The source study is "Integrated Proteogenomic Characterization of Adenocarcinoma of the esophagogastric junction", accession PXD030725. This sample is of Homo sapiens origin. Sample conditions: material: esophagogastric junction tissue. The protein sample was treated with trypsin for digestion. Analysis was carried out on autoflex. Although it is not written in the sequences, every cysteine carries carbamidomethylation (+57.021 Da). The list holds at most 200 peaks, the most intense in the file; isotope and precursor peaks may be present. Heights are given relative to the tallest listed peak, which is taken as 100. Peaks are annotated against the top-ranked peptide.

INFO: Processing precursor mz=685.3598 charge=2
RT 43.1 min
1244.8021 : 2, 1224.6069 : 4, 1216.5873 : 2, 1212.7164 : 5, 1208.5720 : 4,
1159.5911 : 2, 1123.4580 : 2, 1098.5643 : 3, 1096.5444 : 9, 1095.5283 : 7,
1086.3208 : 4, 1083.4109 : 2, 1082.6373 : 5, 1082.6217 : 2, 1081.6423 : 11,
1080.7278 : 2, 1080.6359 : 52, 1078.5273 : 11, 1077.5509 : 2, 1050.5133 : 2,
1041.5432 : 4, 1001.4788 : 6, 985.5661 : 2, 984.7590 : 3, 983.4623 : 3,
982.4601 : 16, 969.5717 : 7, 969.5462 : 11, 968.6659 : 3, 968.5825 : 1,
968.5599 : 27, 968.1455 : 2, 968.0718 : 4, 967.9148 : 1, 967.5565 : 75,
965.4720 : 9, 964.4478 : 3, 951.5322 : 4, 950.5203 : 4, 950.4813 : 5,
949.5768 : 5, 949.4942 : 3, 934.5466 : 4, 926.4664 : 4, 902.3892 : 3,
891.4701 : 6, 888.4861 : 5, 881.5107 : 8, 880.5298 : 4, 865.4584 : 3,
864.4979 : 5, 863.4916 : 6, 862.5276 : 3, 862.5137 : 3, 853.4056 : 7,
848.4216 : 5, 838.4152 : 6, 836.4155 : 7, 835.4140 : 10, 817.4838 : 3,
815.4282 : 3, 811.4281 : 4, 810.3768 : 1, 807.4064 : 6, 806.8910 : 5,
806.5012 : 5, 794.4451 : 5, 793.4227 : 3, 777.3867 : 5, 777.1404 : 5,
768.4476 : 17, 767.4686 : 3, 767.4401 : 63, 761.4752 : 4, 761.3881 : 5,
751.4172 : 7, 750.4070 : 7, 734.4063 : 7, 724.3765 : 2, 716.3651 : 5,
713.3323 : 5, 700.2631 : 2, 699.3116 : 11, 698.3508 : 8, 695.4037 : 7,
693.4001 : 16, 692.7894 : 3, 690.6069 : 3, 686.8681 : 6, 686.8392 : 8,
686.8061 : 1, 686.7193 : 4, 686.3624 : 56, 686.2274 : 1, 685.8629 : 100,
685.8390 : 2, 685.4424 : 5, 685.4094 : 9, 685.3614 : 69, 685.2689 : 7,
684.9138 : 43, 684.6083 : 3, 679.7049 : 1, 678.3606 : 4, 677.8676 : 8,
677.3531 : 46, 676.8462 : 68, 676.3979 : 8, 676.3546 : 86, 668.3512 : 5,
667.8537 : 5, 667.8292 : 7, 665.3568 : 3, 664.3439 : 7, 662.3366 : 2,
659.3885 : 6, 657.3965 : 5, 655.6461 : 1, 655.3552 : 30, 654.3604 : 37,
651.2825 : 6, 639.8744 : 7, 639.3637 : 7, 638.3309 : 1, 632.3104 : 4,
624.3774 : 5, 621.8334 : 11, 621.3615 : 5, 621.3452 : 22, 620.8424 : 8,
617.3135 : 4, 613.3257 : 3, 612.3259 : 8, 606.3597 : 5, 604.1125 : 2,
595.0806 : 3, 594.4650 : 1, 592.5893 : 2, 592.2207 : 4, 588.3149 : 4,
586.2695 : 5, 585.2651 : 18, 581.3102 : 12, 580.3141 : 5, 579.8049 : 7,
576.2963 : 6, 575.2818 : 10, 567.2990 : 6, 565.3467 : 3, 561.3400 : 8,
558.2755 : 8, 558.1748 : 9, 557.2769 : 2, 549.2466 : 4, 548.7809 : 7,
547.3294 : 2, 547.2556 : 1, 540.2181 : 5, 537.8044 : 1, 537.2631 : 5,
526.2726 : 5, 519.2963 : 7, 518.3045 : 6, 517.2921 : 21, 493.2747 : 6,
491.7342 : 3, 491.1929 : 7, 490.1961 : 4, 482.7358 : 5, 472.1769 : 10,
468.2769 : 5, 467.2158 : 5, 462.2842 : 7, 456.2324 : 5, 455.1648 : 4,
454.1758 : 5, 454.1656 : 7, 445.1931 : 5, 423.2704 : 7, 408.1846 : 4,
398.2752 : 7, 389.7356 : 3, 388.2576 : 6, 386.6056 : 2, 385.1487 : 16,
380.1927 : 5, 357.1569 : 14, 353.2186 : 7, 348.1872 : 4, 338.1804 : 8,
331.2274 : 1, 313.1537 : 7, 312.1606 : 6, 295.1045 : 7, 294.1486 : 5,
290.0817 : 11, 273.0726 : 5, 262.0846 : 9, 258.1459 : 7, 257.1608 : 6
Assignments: y2-18 at 257.1608; y2-17 at 258.1459; a2 at 262.0846; b2 at 290.0817; internal-LHE at 380.1927; b3-18 at 385.1487; y3 at 388.2576; b4-18 at 472.1769; b8-18^2 at 482.7358; b4 at 490.1961; b8^2 at 491.7342; internal-ILHE at 493.2747; y4 at 517.2921; b5-18 at 585.2651; b5-18 iso1 at 586.2695; y10-17^2 at 612.3259; y10^2 at 620.8424; y5 at 654.3604; parent-18^2 at 676.3546; parent-17^2 at 676.8462; parent-17^2 iso1 at 677.3531; parent^2 at 685.3614; b6-18 at 698.3508; b6 at 716.3651; y6-17 at 750.4070; y6 at 767.4401; y6 iso1 at 768.4476; b7-18 at 835.4140; b7-18 iso1 at 836.4155; y7-18 at 862.5137; y7-17 at 863.4916; y7-17 iso1 at 864.4979; y7 at 880.5298; y8-17 at 950.5203; y8-17 iso1 at 951.5322; b8-18 at 964.4478; y8 at 967.5565; b8 at 982.4601; b8 iso1 at 983.4623; b9-18 at 1077.5509; y9 at 1080.6359; y9 iso1 at 1081.6423; y9 iso2 at 1082.6373; b9 at 1095.5283
Match: ECLSILHEIQK - 0.99
Modifications: only the fixed ones | Elemental formula: C59H100N16O19S | Calculated mass: 1368.7071 Da | Intensity explained: 43% | Bonds covered: 9 of 10 | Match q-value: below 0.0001 | Source protein: Tetratricopeptide repeat protein 39B (TTC39B, Q5VTQ0) | Species: Homo sapiens | Precursor neutral mass: 1368.705 Da | Order not shown by the fragments: Q10-K11